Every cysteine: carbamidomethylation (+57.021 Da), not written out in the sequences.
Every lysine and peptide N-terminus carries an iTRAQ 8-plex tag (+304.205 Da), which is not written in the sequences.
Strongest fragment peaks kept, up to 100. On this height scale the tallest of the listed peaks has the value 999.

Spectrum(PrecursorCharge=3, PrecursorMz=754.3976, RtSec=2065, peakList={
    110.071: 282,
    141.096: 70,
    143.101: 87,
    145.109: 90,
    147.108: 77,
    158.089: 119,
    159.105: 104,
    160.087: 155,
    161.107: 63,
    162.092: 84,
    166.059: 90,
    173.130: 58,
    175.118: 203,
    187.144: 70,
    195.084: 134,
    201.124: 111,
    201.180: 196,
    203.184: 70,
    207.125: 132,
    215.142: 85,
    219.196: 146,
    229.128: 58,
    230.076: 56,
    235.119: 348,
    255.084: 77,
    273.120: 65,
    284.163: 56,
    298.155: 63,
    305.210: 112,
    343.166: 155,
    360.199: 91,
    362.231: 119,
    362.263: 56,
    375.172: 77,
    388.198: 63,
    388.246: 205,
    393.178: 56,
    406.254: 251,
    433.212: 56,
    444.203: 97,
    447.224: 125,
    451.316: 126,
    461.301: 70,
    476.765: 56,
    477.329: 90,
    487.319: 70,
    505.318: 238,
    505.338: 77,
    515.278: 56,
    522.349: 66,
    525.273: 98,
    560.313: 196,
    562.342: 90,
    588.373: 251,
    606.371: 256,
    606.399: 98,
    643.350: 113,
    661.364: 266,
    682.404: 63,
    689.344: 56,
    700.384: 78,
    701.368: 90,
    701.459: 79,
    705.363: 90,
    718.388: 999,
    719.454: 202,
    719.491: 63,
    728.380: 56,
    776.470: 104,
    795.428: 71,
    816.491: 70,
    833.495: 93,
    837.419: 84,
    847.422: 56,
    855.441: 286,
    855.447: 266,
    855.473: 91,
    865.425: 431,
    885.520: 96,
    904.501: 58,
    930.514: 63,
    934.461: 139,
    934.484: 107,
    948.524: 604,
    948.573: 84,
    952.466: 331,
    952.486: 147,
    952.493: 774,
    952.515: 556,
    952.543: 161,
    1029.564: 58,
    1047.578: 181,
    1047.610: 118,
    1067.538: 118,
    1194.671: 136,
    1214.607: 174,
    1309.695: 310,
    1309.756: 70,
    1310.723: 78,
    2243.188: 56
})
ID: TVTLGGDVFDPHGTLSGGAR (99%)
Modifications: only the fixed ones
Calculated mass: 2260.1755 Da
Bond coverage: 17 of 19
Protein: Structural maintenance of chromosomes protein 2 (Smc2, Q8CG48)
Residues: 649-668
Species: Mus musculus
Neutral mass: 2260.171 Da
Peak assignments: imm. H (110.071), y1-NH3 (158.089), internal VT-CO (173.130), y1 (175.118), internal VT (201.124), internal PH-CO (207.125), y2-NH3 (229.128), internal GGD (230.076), internal PH (235.119), internal SGGA (273.120), intact tag (305.210), y4-NH3 (343.166), y4 (360.199), b1 (406.254), y5 (447.224), a2 (477.329), b2-H2O (487.319), b2 (505.338), y6 (560.313), b3-H2O (588.373), b3 (606.371), y7-H2O (643.350), y7 (661.364), y8-H2O (700.384), y8-NH3 (701.368), b4-H2O (701.459), y8 (718.388), b4 (719.454), b5 (776.470), b6 (833.495), y9-H2O (837.419), y9 (855.441), b7-H2O (930.514), y10-H2O (934.484), b7 (948.524), y10 (952.493), b8 (1047.610), y11 (1067.538), b9 (1194.671), y12 (1214.607), b10 (1309.695)

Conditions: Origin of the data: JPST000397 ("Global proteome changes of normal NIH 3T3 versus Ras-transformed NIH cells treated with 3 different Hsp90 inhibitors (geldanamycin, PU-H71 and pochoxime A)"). Sample: Mus musculus. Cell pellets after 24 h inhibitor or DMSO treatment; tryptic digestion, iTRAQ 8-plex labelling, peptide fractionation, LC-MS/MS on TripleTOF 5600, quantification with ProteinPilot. Recorded for this sample: material: cultured fibroblast cells; time: 24 h treatment; medium: DMEM with 10% fetal bovine serum; mixed in run: normal NIH-3T3 and Ras-transformed NIH-3T3 cells treated with vehicle (DMSO), geldanamycin, PU-H71 or pochoxime A. Protein cleavage by trypsin. The spectra were recorded on TripleTOF 5600.